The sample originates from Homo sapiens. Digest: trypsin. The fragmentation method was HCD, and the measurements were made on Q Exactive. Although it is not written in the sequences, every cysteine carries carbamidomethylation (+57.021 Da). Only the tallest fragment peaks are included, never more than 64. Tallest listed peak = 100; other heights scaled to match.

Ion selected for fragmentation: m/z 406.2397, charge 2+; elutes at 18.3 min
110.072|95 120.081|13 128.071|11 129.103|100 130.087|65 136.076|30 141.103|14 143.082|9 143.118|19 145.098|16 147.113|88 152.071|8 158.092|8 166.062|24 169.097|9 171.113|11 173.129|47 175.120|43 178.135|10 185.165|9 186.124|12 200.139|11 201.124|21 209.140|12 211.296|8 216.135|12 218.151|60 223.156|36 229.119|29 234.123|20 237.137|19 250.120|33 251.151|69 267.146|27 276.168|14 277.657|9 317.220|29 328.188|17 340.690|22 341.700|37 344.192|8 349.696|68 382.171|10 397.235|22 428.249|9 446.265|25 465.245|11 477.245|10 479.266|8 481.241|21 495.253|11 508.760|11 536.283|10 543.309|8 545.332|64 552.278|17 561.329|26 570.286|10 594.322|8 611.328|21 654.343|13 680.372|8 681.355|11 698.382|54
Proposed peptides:
* LH(+15.99)VEVAK (prob. 0.75)
* something unlisted (prob. 0.25)
Measured neutral mass: 810.465 Da
Ion assignments: 129.103: y1-18, 110.072: Imm-H, 147.113: y1, 349.696: y6^2, 130.087: y1-17, 545.332: y5, 218.151: y2, 698.382: y6, 229.119: internal-VE, 317.220: y3, 267.146: b2, 446.265: y4, 340.690: y6-18^2, 397.235: parent-18^2, 481.241: internal-H(+15.99)VEV, 201.124: y2-17, 143.118: internal-VA-28, 328.188: internal-VEV, 495.253: b4, 200.139: y2-18, 171.113: internal-VA, 681.355: y6-17, 382.171: internal-H(+15.99)VE, 477.245: b4-18, 428.249: y4-18, 594.322: b5, 680.372: y6-18